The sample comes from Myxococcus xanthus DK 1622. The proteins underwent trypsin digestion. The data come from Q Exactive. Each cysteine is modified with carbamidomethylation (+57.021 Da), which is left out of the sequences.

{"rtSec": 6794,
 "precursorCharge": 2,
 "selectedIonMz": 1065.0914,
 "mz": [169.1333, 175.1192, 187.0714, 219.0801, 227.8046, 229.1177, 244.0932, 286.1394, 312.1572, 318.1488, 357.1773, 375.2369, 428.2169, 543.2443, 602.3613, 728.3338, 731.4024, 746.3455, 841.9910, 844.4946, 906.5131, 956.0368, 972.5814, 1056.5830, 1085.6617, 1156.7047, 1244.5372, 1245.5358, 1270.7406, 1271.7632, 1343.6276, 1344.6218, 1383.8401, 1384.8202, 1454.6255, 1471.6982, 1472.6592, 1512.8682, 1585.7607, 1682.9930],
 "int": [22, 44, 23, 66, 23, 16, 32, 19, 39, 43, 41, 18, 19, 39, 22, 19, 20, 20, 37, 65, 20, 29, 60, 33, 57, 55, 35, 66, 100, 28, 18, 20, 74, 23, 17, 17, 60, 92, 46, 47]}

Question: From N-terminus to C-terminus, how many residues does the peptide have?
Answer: The peptide is 19 residues long.

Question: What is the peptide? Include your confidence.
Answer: SMVEGLELNALKLENLLSR
Probability correct: 90%

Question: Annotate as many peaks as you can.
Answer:
1270.7406: y11
1512.8682: y13
1383.8401: y12
219.0801: b2
844.4946: y7
972.5814: y8
1085.6617: y9
1156.7047: y10
1682.9930: y15
175.1192: y1
318.1488: b3
357.1773: int(ELN)
841.9910: y15²⁺
1056.5830: precursor-NH3²⁺
244.0932: int(EN)
956.0368: y17²⁺
187.0714: int(EG)
602.3613: y5
731.4024: y6
746.3455: b7
906.5131: y16²⁺
286.1394: int(VEG)
428.2169: int(ELNA)
728.3338: b7-H2O
375.2369: y3
229.1177: int(VE)

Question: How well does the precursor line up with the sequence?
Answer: m/z (calc) = 1065.0854; error = +5.7 ppm.

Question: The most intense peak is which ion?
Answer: The signal at m/z 1270.7406 corresponds to y11, namely the last 11 residues (NALKLENLLSR), charge 1+.